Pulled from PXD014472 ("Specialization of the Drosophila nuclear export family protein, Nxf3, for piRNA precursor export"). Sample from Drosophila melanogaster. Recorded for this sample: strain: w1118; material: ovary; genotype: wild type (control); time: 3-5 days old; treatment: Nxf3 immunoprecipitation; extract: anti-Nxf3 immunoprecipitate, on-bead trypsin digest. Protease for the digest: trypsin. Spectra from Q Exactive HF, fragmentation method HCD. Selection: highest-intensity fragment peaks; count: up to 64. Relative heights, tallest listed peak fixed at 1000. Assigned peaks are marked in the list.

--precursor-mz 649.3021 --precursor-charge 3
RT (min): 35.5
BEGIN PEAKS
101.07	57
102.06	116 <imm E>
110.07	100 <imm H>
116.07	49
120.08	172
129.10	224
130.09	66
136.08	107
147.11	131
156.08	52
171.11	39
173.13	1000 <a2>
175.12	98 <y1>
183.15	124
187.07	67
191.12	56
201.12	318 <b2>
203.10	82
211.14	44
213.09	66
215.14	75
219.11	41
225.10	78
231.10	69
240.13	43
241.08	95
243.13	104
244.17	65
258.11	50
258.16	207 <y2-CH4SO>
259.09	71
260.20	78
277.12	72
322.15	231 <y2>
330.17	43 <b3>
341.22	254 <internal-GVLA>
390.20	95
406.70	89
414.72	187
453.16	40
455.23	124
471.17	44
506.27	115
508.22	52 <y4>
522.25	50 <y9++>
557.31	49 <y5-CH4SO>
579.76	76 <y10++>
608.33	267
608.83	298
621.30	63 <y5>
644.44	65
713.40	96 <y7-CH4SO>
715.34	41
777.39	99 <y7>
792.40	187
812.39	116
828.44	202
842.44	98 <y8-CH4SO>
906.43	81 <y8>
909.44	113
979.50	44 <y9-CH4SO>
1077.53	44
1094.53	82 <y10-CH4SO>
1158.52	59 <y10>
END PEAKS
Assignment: SLEEETVN[Deamidated]HEGVLADM[Oxidation]R
How sure: firm
Alternatives: none close
Formula: C79H128N22O33S; Precursor mass error: +5.6 ppm; Cleavages seen: 10 of 16; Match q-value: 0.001